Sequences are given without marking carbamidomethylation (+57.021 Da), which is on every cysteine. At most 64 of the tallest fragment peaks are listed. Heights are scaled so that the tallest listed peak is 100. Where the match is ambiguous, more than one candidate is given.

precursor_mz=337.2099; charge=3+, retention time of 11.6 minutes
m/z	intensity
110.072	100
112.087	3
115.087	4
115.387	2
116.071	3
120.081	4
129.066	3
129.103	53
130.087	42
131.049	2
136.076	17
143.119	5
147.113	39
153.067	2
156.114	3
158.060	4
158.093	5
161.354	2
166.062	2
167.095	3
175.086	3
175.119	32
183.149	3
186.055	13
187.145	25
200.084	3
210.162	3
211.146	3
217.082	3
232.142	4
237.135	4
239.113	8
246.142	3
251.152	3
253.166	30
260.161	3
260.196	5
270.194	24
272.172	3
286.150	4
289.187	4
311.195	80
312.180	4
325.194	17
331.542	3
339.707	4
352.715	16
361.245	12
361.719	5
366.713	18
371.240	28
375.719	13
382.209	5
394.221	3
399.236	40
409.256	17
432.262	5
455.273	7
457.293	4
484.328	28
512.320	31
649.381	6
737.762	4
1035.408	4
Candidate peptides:
* LRELHTLK 0.99
Modified residues: none
Monoisotopic mass: 1008.6080 Da
Precursor error: -0.1 ppm
Intensity explained: 62%
Cleavages seen: 6 of 7
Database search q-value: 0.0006
Stretches of unproven order: L1-R2
Assigned peaks: 147.11 -> y1 | 260.20 -> y2 | 361.25 -> y3 | 270.19 -> b2 | 399.24 -> b3 | 512.32 -> b4 | 649.38 -> b5 | 325.19 -> b5²⁺ | 375.72 -> b6²⁺ | 432.26 -> b7²⁺ | 129.10 -> y1-H2O | 130.09 -> y1-NH3 | 361.72 -> y6-H2O²⁺ | 253.17 -> b2-NH3 | 382.21 -> b3-NH3 | 366.71 -> b6-H2O²⁺ | 371.24 -> a3 | 484.33 -> a4 | 239.11 -> internal-HT | 251.15 -> internal-LH | 286.15 -> internal-RE | 110.07 -> immonium H | 112.09 -> immonium R-NH3

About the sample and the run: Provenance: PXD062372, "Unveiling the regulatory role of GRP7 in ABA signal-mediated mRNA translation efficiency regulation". Source organism: Arabidopsis thaliana. Experimental condition: material: seedlings, 3 days old; strain: Col-0; genotype: pACTIN2::FLAG-eL18y transgenic; extract: anti-FLAG immunoprecipitate; method: in-gel digest, nanoLC-MS/MS Q Exactive. Proteolysis was carried out with trypsin. How were the ions fragmented? By HCD.